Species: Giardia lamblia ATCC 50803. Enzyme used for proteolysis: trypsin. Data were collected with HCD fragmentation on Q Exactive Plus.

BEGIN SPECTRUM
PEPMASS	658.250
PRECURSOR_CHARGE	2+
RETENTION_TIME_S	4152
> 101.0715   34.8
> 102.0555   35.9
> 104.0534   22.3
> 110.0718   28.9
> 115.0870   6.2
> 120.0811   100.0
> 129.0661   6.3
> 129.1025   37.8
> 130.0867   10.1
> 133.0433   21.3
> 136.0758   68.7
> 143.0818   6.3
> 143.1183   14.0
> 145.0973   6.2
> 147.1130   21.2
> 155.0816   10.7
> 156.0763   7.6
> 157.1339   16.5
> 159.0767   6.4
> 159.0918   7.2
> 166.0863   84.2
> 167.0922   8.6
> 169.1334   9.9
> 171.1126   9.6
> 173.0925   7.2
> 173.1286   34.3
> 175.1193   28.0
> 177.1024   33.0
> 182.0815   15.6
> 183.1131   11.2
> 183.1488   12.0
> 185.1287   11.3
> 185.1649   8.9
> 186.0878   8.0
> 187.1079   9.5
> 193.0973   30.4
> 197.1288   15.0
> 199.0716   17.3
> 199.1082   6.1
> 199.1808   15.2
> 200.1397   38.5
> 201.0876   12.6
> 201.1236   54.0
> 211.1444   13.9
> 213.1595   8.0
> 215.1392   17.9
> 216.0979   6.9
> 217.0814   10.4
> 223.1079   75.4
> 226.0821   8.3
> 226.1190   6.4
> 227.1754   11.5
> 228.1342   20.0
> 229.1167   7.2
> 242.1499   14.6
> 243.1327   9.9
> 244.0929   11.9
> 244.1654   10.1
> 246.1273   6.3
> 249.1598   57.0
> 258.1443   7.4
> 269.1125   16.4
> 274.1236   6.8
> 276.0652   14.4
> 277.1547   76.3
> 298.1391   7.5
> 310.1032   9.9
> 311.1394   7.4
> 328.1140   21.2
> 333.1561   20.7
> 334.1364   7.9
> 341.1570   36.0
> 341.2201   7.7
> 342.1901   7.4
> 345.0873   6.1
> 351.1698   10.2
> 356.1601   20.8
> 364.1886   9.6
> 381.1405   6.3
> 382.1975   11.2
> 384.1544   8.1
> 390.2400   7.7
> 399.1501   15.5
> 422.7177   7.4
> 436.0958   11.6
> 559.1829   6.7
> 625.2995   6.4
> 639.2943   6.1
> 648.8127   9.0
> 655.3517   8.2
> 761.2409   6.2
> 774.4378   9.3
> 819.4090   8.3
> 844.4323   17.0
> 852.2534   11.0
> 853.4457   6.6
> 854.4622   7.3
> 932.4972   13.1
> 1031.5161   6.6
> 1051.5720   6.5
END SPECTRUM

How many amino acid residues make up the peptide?
11 residues.

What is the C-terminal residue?
F = phenylalanine.

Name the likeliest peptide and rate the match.
ESEAC(cam)DC(cam)LQGF [0.99]

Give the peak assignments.
immonium Q 101.0715
a_1 102.0555
immonium F 120.0811
immonium C(cam) 133.0433
y_1 166.0863
b_2-18 199.0716
b_2 217.0814
y_2 223.1079
b_3-18 328.1140
y_3-18 333.1561
y_3-17 334.1364
y_3 351.1698
b_4-18 399.1501
internal-C(cam)DC(cam) 436.0958
b_5-18 559.1829
b_7 852.2534

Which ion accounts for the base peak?
m/z: 120.0811 | Ion: immonium F | Description: the immonium ion of phenylalanine

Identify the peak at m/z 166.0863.
For m/z 166.0863, the assignment is y_1: the last residue (F), charge 1+.